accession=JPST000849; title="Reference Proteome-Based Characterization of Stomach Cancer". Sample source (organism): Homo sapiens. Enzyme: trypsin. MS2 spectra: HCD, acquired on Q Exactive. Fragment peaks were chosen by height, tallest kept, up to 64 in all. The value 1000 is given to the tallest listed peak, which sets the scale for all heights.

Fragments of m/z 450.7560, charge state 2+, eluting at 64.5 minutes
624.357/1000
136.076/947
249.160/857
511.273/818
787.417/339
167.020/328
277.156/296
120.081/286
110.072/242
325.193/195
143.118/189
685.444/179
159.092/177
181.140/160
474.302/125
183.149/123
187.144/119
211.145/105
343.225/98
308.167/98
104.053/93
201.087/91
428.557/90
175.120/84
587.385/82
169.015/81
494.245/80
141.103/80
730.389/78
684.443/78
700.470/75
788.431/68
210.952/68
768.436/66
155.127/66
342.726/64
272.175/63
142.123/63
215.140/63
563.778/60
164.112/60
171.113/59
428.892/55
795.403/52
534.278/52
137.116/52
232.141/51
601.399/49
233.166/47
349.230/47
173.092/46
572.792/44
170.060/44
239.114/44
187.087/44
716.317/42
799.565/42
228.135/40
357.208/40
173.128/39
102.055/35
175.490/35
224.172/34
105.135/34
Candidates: {"LYIWSGR[Label:13C(6)]": "99%"}
Mods: a heavy SILAC label on R7
Chemical formula: C37[13C]6H63N11O10
Calculated mass: 899.4961 Da
Mass error: +1.5 ppm
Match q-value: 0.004
From protein: Host cell factor 1 (HCFC1, P51610)
Protein positions: 334-340
Measured neutral mass: 899.497 Da
Residues the ladder does not order: S5-G6
What each peak is:
* 136.076 = immonium Y
* 159.092 = immonium W
* 164.112 = y1-NH3
* 181.140 = y1
* 249.160 = a2
* 277.156 = b2
* 308.167 = y3-NH3
* 325.193 = y3
* 494.245 = y4-NH3
* 511.273 = y4
* 624.357 = y5
* 787.417 = y6